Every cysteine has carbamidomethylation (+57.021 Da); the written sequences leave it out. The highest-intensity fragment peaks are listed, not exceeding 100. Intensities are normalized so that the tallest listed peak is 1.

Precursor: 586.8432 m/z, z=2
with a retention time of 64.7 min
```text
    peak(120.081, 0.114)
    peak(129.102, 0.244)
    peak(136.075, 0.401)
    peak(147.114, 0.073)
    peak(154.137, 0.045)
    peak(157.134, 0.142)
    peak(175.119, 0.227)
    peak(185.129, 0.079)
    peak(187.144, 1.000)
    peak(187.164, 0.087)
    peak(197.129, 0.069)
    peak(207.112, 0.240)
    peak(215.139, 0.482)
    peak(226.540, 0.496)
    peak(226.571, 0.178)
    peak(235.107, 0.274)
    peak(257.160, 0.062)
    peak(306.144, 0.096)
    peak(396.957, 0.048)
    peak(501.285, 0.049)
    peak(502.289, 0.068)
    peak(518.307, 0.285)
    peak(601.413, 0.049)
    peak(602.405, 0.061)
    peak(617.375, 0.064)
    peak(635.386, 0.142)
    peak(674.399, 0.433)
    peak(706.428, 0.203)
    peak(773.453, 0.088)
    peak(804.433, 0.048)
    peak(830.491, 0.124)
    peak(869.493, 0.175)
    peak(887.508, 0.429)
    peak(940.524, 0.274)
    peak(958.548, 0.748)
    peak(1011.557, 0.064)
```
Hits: {"TLAGGVGVPFVR": "high, 99%"}
Mods: none
Molecular formula: C54H89N15O14
Precursor mass error: +0.4 ppm
Explained intensity: 56%
Cleavages seen: 7 of 11
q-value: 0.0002
What each peak is: Imm-F at 120.081, LA-CO internal at 157.134, y1 at 175.119, LA internal at 185.129, a2 at 187.144, b2-H2O at 197.129, b2 at 215.139, y2-NH3 at 257.160, y4-NH3 at 501.285, y4 at 518.307, y5 at 617.375, y6 at 674.399, y8 at 830.491, y9 at 887.508, y10 at 958.548
Probable second peptide in the scan: YAAYAFTVIR, 2+, precursor 587.82. Ions: b2 at 235.107, b3 at 306.144, y5 at 635.386, y6 at 706.428, y7 at 869.493, y8 at 940.524, y9 at 1011.557

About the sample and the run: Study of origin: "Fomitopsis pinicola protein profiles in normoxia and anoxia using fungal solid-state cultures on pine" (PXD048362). This one is from Fomitopsis pinicola. Enzyme used for proteolysis: trypsin. Run on Orbitrap Exploris 480.